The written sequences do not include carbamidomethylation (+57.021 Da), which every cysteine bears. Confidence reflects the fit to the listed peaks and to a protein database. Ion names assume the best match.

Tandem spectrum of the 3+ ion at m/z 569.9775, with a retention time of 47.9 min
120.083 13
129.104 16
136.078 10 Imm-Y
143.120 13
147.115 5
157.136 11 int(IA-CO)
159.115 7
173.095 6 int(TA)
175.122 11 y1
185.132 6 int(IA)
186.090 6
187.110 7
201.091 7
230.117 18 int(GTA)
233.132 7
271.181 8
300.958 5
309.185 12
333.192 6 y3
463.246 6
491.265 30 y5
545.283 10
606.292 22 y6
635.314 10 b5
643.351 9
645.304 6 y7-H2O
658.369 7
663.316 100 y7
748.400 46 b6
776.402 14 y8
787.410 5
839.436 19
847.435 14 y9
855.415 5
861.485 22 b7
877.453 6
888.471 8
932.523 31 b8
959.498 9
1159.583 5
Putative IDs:
1) KYDVEIIAIGN[Deamidated]GTASR - 99%
Theoretical neutral mass: 1706.8839 Da
Intensity explained: 65%
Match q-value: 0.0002
Protein: RNA helicase transcriptional accessory protein (tex, A0A1D2LP95)
Protein positions: 370-385
Taxon: Brochothrix thermosphacta
Neutral mass: 1706.911 Da
Order not fixed by the main ion series: K1-E5, G12-T13, A14-S15

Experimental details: Recorded for this sample: material: bacterial cells; medium: meat simulation medium; time: exponential growth phase. Protein digestion was performed with trypsin. Run on Q Exactive HF-X, fragmented with HCD.